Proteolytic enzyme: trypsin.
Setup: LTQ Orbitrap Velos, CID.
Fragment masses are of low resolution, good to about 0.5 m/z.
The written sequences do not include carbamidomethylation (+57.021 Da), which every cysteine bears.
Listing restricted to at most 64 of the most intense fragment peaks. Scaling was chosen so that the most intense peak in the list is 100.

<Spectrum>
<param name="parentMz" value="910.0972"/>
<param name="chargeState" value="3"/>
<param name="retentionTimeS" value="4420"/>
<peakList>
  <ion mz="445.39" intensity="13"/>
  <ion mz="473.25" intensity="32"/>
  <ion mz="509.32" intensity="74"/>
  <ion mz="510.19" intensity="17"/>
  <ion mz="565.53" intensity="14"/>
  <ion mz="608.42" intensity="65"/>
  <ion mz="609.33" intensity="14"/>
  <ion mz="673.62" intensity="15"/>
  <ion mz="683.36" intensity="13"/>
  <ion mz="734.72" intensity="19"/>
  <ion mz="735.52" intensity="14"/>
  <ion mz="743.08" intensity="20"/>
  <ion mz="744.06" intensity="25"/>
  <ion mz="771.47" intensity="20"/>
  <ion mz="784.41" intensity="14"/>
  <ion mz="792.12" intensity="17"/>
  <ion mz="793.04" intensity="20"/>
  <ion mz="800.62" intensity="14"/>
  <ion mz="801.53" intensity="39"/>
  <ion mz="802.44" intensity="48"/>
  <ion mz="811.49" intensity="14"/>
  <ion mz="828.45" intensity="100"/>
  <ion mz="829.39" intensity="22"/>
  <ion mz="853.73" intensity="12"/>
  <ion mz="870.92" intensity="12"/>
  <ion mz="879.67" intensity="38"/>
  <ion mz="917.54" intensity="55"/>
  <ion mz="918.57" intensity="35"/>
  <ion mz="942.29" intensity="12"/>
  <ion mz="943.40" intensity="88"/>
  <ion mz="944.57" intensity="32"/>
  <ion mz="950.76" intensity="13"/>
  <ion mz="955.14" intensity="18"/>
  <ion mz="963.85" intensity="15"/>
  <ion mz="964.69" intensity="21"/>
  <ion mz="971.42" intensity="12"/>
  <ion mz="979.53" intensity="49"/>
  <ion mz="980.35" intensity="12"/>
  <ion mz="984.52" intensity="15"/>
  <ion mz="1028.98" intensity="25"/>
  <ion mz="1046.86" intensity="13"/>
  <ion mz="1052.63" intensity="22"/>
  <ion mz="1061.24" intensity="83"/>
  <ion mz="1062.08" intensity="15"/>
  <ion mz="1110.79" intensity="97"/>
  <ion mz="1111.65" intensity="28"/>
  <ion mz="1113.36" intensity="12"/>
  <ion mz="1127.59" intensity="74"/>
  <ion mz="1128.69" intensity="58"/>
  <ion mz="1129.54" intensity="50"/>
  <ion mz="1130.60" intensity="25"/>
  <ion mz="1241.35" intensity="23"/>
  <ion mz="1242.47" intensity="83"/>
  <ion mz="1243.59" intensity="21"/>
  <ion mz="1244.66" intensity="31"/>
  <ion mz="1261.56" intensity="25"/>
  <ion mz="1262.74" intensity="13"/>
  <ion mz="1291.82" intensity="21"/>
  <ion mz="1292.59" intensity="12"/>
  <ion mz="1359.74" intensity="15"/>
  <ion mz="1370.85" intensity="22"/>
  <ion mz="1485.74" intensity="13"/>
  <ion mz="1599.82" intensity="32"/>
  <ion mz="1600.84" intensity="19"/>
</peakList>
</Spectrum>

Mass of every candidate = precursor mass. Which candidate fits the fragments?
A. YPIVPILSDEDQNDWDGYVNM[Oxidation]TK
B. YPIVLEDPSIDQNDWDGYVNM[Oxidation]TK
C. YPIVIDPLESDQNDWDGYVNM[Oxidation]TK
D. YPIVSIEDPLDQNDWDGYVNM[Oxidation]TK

(D)
Matched b and y fragment ions: 17 for A, 16 for B, 16 for C and 19 for D.

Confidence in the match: fairly high
Ions assigned: 509.32 is y4, 608.42 is y5, 771.47 is y6, 828.45 is y7, 943.40 is y8, 1129.54 is y9, 565.53 is y9^2+, 1244.66 is y10, 744.06 is y12^2+, 801.53 is y13^2+, 963.85 is y16^2+, 473.25 is b4, 802.44 is b7, 917.54 is b8, 1127.59 is b10, 1370.85 is b12, 743.08 is b13^2+, 1599.82 is b14, 800.62 is b14^2+, 979.53 is b17^2+, 1061.24 is b18^2+, 1110.79 is b19^2+, 1241.35 is b21^2+, 1291.82 is b22^2+, 811.49 is y7-17, 955.14 is y16-18^2+, 784.41 is b7-18, 510.19 is y4 13C, 609.33 is y5 13C, 829.39 is y7 13C, 918.57 is b8 13C, 944.57 is y8 13C, 1130.60 is y9 13C, 1600.84 is b14 13C